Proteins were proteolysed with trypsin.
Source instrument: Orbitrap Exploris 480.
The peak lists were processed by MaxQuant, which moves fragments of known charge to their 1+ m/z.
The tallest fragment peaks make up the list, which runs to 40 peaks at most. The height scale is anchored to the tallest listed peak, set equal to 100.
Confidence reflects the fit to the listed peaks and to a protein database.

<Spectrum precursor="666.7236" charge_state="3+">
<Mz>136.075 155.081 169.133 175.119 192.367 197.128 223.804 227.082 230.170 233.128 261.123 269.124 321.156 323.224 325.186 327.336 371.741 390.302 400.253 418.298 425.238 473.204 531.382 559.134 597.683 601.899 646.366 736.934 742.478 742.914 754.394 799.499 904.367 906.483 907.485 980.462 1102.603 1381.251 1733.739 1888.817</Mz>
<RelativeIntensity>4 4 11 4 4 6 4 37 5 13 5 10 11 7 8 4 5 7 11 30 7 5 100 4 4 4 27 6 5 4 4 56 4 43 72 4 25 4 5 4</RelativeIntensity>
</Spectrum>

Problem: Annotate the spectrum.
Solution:
175.12	y1
646.37	y5
906.48	y7
1102.60	y9
418.30	b1
531.38	b2
742.48	b4
799.50	b5
390.30	a1
155.08	int. GP
169.13	int. PV-CO
197.13	int. PV
233.13	int. PY-CO
261.12	int. PY
269.12	int. PNG
325.19	int. LPN
136.08	Y immonium

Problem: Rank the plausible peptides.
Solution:
* (+304.21)-LLPNGPPVPYPVQFR, firm

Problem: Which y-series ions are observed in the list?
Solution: y1, y5, y7 and y9.

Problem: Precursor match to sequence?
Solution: From the calculated m/z, 666.7214, an error of +3.3 ppm follows.

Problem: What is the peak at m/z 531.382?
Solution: m/z 531.382: b2, the first 2 residues (LL), charge 1+.